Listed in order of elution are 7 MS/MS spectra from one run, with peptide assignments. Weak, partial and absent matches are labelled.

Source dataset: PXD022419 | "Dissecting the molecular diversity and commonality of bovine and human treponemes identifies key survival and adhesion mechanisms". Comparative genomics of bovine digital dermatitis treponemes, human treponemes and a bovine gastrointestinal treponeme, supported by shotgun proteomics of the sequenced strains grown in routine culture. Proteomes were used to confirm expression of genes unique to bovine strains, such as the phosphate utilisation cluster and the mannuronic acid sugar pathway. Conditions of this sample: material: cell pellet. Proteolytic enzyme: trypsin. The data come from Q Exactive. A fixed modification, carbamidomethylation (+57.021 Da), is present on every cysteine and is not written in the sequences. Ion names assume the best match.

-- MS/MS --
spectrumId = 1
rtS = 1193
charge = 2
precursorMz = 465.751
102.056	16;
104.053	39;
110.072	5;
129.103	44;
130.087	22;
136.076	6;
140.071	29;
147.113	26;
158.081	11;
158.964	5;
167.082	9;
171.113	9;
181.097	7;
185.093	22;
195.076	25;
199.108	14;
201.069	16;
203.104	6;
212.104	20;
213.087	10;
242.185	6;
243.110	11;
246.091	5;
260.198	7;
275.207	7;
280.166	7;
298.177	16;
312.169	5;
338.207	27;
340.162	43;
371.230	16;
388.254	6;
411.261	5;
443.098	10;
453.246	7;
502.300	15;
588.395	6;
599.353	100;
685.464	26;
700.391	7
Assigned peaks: 147.113 y1 +K; 260.198 y2 +L; 388.254 y3 +Q; 502.300 y4 +N; 599.353 y5 +P; 129.103 y1-H2O; 130.087 y1-NH3; 242.185 y2-H2O; 371.230 y3-NH3; 213.087 b2-H2O; 102.056 a1; 203.104 a2; 340.162 internal-PNQ; 453.246 internal-PNQL
Best hit: ETTPNQLK
P(correct): 99%
Not ruled out: nothing close

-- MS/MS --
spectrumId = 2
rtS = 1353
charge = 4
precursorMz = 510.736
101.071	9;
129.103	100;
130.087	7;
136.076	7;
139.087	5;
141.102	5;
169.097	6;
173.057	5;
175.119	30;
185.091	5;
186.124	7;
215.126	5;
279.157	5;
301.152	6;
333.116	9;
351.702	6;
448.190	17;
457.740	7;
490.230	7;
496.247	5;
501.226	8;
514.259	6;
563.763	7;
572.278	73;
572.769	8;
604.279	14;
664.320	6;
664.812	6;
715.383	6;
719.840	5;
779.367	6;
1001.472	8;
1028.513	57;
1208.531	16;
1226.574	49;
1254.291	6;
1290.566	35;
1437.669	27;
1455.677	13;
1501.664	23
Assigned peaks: 175.119 y1 +R; 351.702 y5^2+; 604.279 y9^2+; 186.124 b2 +GK; 301.152 b3 +D; 514.259 b6 +GVG; 572.278 y4-NH3; 1028.513 y8-CH4SO; 169.097 b2-NH3; 496.247 b6-H2O
Best hit: GKDGVGATM(ox)DNM(ox)ELERER
P(correct): 90%
Not ruled out: nothing close

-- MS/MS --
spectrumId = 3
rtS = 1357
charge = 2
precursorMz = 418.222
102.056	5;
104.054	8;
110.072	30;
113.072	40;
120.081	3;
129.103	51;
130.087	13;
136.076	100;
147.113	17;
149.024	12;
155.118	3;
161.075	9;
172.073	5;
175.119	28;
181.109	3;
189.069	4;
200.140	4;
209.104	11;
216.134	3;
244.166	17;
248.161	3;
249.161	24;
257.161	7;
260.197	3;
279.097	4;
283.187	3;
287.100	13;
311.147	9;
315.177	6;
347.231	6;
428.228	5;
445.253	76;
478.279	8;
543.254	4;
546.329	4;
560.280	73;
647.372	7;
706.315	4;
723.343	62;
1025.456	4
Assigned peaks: 147.113 y1 +K; 260.197 y2 +L; 347.231 y3 +S; 546.329 y5 +AQ; 647.372 y6 +T; 189.069 b2 +GM; 129.103 y1-H2O; 130.087 y1-NH3; 161.075 a2; 104.054 imm M
Best hit: GMTAQSLK
P(correct): 90%
Not ruled out: nothing close

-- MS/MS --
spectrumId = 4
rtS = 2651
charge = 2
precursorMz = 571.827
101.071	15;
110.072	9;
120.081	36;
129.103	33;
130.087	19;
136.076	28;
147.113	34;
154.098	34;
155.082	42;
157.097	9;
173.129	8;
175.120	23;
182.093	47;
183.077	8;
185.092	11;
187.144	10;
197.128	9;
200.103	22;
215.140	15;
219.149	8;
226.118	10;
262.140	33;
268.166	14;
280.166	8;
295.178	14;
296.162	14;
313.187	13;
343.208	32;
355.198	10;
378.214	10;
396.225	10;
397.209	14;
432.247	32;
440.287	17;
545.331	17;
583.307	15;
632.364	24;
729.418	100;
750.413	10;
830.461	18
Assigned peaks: 147.113 y1 +K; 262.140 y2 +D; 432.247 y4 +GL; 545.331 y5 +L; 632.364 y6 +S; 729.418 y7 +P; 830.461 y8 +T; 200.103 b2 +QA; 313.187 b3 +L; 129.103 y1-H2O; 130.087 y1-NH3; 182.093 b2-H2O; 183.077 b2-NH3; 295.178 b3-H2O; 296.162 b3-NH3; 396.225 b4-H2O; 397.209 b4-NH3; 750.413 b8-H2O; 101.071 a1; 157.097 internal-PS-CO; 185.092 internal-PS; 187.144 internal-LT-CO; 197.128 internal-LT-H2O; 215.140 internal-LT; 355.198 internal-PSLG; 583.307 internal-PSLGLD
Best hit: QALTPSLGLDK
P(correct): 99%
Not ruled out: nothing close

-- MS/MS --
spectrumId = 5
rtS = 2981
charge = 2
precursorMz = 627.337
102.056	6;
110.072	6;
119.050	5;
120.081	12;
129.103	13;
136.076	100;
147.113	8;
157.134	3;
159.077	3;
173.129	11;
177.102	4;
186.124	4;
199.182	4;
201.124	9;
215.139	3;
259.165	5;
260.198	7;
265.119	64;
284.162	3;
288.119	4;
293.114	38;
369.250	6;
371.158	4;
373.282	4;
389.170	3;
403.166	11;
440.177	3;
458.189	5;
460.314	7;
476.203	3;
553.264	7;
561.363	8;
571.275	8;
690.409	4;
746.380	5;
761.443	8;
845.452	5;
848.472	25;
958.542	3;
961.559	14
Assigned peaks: 147.113 y1 +K; 260.198 y2 +L; 373.282 y3 +L; 460.314 y4 +S; 561.363 y5 +T; 690.409 y6 +E; 761.443 y7 +A; 848.472 y8 +S; 961.559 y9 +I; 293.114 b2 +YE; 129.103 y1-H2O; 265.119 a2; 159.077 internal-SA; 173.129 internal-IS-CO; 201.124 internal-IS; 288.119 internal-SAE; 389.170 internal-SAET; 102.056 imm E; 136.076 imm Y
Best hit: YEISAETSLLK
P(correct): 99%
Not ruled out: nothing close

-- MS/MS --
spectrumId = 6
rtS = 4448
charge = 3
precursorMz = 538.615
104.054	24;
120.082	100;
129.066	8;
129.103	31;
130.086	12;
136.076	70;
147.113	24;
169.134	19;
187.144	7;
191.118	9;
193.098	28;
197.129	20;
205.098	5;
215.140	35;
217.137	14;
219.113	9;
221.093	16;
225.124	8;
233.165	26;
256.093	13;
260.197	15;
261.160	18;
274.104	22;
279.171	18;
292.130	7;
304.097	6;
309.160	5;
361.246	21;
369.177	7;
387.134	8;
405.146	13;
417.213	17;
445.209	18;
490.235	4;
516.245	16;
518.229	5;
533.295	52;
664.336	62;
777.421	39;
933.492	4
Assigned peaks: 147.113 y1 +K; 260.197 y2 +L; 361.246 y3 +T; 533.295 y5 +GD; 664.336 y6 +M; 777.421 y7 +L; 129.103 y1-H2O; 130.086 y1-NH3; 225.124 b2-H2O; 445.209 b4-H2O; 516.245 b5-H2O; 215.140 a2; 191.118 internal-AF-CO; 193.098 internal-GY-CO; 205.098 internal-FG; 219.113 internal-AF; 221.093 internal-GY; 256.093 internal-GDT-H2O; 274.104 internal-GDT; 292.130 internal-GYA; 304.097 internal-MGD; 405.146 internal-MGDT; 104.054 imm M; 120.082 imm F; 136.076 imm Y
Best hit: EIGYAFGVLMGDTLK
P(correct): 99%
Not ruled out: nothing close

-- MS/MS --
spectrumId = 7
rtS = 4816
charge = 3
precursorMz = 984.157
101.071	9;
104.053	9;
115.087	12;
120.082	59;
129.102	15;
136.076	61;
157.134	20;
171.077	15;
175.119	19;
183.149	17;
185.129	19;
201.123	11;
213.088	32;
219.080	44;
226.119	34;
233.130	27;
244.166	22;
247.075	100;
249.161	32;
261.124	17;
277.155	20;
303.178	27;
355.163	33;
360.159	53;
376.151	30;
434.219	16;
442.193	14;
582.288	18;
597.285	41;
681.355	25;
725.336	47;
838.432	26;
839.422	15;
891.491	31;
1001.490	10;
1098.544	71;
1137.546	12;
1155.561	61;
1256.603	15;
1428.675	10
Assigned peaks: 582.288 y5; 681.355 y6 +V; 891.491 y8 +PI; 1137.546 y10 +DM; 277.155 b2 +LY; 129.102 y1-H2O; 249.161 a2; 104.053 imm M; 136.076 imm Y
Best hit: LYYSLEGAEEIIATPYDMPIVGYNTK
P(correct): 60%
Not ruled out: nothing close